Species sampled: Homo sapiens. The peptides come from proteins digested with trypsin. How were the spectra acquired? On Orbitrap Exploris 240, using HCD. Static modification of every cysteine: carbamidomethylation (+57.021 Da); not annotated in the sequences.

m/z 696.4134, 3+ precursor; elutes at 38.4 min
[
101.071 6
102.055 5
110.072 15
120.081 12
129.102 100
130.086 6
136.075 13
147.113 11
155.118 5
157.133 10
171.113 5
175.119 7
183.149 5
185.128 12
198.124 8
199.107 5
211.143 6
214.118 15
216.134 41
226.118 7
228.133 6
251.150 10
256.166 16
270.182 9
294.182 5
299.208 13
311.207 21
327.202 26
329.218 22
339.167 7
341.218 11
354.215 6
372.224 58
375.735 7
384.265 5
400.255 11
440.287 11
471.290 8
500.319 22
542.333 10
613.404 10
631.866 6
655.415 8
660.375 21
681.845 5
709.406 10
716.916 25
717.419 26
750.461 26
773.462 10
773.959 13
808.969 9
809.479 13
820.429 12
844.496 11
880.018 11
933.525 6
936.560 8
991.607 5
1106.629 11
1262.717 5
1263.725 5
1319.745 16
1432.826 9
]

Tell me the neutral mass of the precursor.
The neutral mass is 2086.218 Da, from (m/z − 1.00728) × 3.

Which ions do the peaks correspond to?
* 147.11 = y1
* 372.22 = y4
* 500.32 = y5
* 613.40 = y6
* 750.46 = y7
* 375.74 = y7^2+
* 991.61 = y9
* 1106.63 = y10
* 1262.72 = y12
* 631.87 = y12^2+
* 1319.75 = y13
* 660.38 = y13^2+
* 1432.83 = y14
* 716.92 = y14^2+
* 773.46 = y15^2+
* 808.97 = y16^2+
* 844.50 = y17^2+
* 880.02 = y18^2+
* 936.56 = y19^2+
* 216.13 = b2
* 329.22 = b3
* 400.26 = b4
* 471.29 = b5
* 542.33 = b6
* 655.42 = b7
* 129.10 = y1-H2O
* 130.09 = y1-NH3
* 354.22 = y4-H2O
* 198.12 = b2-H2O
* 199.11 = b2-NH3
* 311.21 = b3-H2O
* 157.13 = internal LA-CO
* 171.11 = internal LG
* 185.13 = internal LA
* 214.12 = internal AAA
* 226.12 = internal PGA
* 228.13 = internal LGG
* 251.15 = internal IH
* 256.17 = internal LAA
* 327.20 = internal LAAA
* 341.22 = internal ILGG
* 101.07 = Imm-Q
* 110.07 = Imm-H
* 717.42 = y14^2+ isotope
* 773.96 = y15^2+ isotope
* 1263.73 = y12 isotope

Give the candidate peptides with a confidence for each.
1. SKLAAAILGGVDQIHIKPGAK [almost certain]

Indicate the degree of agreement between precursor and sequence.
Using the theoretical m/z of 696.4160, one obtains an error of -3.8 ppm.

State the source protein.
rRNA 2'-O-methyltransferase fibrillarin (FBL, P22087), residues 142 to 162.